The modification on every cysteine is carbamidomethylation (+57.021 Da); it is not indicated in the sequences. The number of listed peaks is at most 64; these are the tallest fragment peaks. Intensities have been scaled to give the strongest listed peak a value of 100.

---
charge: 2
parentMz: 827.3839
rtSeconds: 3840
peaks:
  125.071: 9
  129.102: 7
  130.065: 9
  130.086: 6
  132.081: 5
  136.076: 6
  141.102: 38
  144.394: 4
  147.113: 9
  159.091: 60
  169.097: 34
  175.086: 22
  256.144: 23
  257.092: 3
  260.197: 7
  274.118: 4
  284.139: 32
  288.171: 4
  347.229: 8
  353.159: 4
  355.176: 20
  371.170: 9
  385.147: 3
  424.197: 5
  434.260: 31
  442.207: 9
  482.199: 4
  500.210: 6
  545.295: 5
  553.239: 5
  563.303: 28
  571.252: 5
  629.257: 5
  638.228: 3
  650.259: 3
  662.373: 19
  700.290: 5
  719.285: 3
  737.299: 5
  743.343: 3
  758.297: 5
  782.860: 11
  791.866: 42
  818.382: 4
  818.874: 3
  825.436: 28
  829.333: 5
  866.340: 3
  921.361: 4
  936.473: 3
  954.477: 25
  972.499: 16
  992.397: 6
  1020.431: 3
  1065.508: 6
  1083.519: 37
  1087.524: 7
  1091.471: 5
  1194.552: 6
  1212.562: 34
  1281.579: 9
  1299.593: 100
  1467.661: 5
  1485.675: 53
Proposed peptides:
- APWSEEEYVESSLK: very strong
Elemental formula: C74H108N16O27; Precursor error: -2.3 ppm; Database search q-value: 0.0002; Protein: Uncharacterized protein (PBR_1042, D8DSW1); Residues: 516-529; Species: Segatella baroniae; Neutral mass: 1652.753 Da
What each peak is: y1-H2O 129.10 | y1-NH3 130.09 | immonium Y 136.08 | a2 141.10 | y1 147.11 | immonium W 159.09 | b2 169.10 | internal PW-CO 256.14 | y2 260.20 | internal WS 274.12 | internal PW 284.14 | y3 347.23 | internal PWS-H2O 353.16 | b3 355.18 | internal PWS 371.17 | b4-H2O 424.20 | y4 434.26 | b4 442.21 | internal PWSE 500.21 | y5-H2O 545.30 | b5-H2O 553.24 | y5 563.30 | b5 571.25 | internal PWSEE 629.26 | y6 662.37 | b6 700.29 | y12²⁺ 743.34 | internal PWSEEE 758.30 | y13-H2O²⁺ 782.86 | y13²⁺ 791.87 | prec-H2O²⁺ 818.38 | prec-NH3²⁺ 818.87 | y7 825.44 | b7 829.33 | y8-H2O 936.47 | y8 954.48 | b8 992.40 | y9-H2O 1065.51 | y9 1083.52 | b9 1091.47 | y10-H2O 1194.55 | y10 1212.56 | y11-H2O 1281.58 | y11 1299.59 | y12-H2O 1467.66 | y12 1485.68

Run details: The sample was prepared from Segatella baroniae B14. Prevotella bryantii B14 was grown anaerobically with or without monensin (ethanol vehicle control) and sampled over 72 h for label-free proteomics. The design compares monensin-treated and control cultures across time points, with triplicate cultures. The sample: strain: B14; material: cells; medium: M2-B. The peptides come from proteins digested with trypsin. Fragment spectra were generated by HCD and measured on Q Exactive HF.